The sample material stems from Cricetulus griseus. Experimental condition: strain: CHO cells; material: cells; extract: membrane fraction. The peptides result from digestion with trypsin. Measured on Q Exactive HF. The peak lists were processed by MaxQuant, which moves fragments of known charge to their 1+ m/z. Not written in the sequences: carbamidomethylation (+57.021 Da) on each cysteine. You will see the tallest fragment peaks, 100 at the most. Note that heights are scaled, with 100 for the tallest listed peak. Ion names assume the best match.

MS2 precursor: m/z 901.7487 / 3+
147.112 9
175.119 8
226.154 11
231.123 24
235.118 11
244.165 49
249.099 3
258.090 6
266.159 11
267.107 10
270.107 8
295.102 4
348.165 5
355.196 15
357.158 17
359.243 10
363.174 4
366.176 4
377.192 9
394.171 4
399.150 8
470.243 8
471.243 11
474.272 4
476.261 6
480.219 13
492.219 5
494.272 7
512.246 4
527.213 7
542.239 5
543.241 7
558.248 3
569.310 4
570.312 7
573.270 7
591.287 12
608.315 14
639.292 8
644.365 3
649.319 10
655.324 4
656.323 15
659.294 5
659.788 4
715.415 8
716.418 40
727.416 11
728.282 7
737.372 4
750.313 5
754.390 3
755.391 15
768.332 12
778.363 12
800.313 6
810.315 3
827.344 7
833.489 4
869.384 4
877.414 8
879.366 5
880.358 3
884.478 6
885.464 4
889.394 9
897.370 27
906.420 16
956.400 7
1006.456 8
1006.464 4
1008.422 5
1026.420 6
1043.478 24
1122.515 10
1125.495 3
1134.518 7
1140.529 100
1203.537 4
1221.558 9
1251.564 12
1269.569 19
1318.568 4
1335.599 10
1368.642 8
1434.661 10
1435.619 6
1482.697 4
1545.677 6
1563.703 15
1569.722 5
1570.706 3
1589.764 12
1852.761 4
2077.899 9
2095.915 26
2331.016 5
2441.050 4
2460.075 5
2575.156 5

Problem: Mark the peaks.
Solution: 1140.529 = y9, 244.165 = y2, 2095.915 = y18, 1043.478 = y8, 1269.569 = y10, 906.420 = y7, 355.196 = y3-H2O, 1563.703 = b14, 608.315 = b5, 480.219 = int. HEVN, 1251.564 = y10-H2O, 591.287 = b5-NH3, 778.363 = y6, 768.332 = int. PHQEFE, 235.118 = int. PH, 226.154 = y2-H2O, 266.159 = b2, 1434.661 = b13, 1335.599 = b12, 1122.515 = y9-H2O, 649.319 = y5, 267.107 = int. HE, 377.192 = b3-H2O, 147.112 = y1, 2077.899 = y18-H2O, 1221.558 = b11, 889.394 = y7-NH3, 1006.456 = b9, 1368.642 = y11, 270.107 = int. PGD, 639.292 = int. PHQEF, 877.414 = b8, 399.150 = int. PGDE, 494.272 = b4, 527.213 = int. PGDEQ, 1134.518 = b10, 1545.677 = b14-H2O, 476.261 = b4-H2O, 2331.016 = b20, 2460.075 = b21, 2575.156 = y22, 348.165 = int. HEV-H2O, 492.219 = int. EPHQ, 659.294 = b12-H2O++, 1569.722 = y13, 542.239 = int. HQEF, 1318.568 = b12-NH3, 1203.537 = b11-H2O, 659.788 = b12-NH3++, 366.176 = int. HEV, 1482.697 = y12, 249.099 = int. HE-H2O

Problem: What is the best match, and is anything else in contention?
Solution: KHEVNPGDEQSNVEPHQEFEEPK
Conf.: 0.99

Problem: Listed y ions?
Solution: y1, y2, y5, y6, y7, y8, y9, y10, y11, y12, y13, y18 and y22.

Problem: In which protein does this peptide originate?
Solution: Guanine nucleotide-binding protein-like 3 (Gnl3, A0A9J7F2E1), residues 91 to 113.

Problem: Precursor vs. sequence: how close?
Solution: Using the theoretical m/z of 901.7476, one obtains an error of +1.3 ppm.